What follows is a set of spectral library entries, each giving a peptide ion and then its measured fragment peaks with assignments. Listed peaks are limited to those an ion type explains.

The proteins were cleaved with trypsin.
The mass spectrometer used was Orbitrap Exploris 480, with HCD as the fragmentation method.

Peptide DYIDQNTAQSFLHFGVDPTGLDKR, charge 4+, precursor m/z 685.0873
110.071/20 "imm. H"
120.080/28 "imm. F"
136.075/36 "imm. Y"
175.119/20 "y1"
201.122/13 "internal ID-CO"
216.096/11 "internal NT"
229.118/10 "internal ID"
244.092/19 "internal DQ"
251.101/100 "a2"
279.096/47 "b2"
303.212/40 "y2"
393.725/16 "y7(2+)"
588.342/9 "y5"
671.349/11 "y12(2+)"
689.383/7 "y6"
786.441/47 "y7"
844.936/11 "y15(2+)"
900.464/11 "y16-NH3(2+)"
901.460/16 "y8"
908.969/11 "y16(2+)"
944.480/14 "y17(2+)"
1052.027/8 "y19(2+)"
1052.531/12 "y19(2+) isotope"
1057.550/23 "y10"
1204.618/17 "y11"
1341.677/8 "y12"
Reliability: very strong, 99%

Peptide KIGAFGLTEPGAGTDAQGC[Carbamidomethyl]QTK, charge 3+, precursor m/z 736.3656
120.080/26 "imm. F"
129.101/100 "y1-H2O"
130.086/15 "y1-NH3"
143.117/15 "internal IG-CO"
147.112/48 "y1"
155.080/35 "internal PG"
159.075/26 "internal GT"
171.111/23 "internal IG"
187.071/16 "internal DA"
217.081/15 "internal TD"
226.117/29 "internal PGA"
248.160/17 "y2"
283.138/19 "internal PGAG"
593.267/61 "y5"
636.777/17 "y13-H2O(2+)"
637.279/19 "y13-NH3(2+)"
645.786/43 "y13(2+)"
687.417/23 "b7"
704.295/20 "y6-NH3"
721.325/26 "y6"
770.458/15 "b8-H2O"
788.462/23 "b8"
792.362/46 "y7"
899.492/17 "b9-H2O"
907.387/47 "y8"
917.505/65 "b9"
1008.431/17 "y9"
1047.451/16 "y10-H2O"
1065.454/47 "y10"
1071.578/14 "b11"
1193.511/18 "y12"
1290.574/22 "y13"
Reliability: very strong, 99%

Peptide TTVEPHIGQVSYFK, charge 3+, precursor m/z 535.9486
110.070/36 "imm. H"
120.080/100 "imm. F"
129.101/71 "y1-H2O"
130.085/71 "y1-NH3"
136.074/70 "imm. Y"
147.112/36 "y1"
169.096/33 "internal VS-H2O"
173.127/31 "internal TV-CO"
175.106/32 "a2"
185.091/13 "b2-H2O"
187.107/12 "internal VS"
201.122/33 "internal TV"
203.099/22 "b2"
229.117/12 "internal VE"
235.118/34 "internal PH"
294.179/15 "y2"
539.784/19 "y9(2+)"
588.309/32 "y10(2+)"
828.415/33 "y7"
941.501/27 "y8"
1175.606/12 "y10"
Reliability: very strong, 99%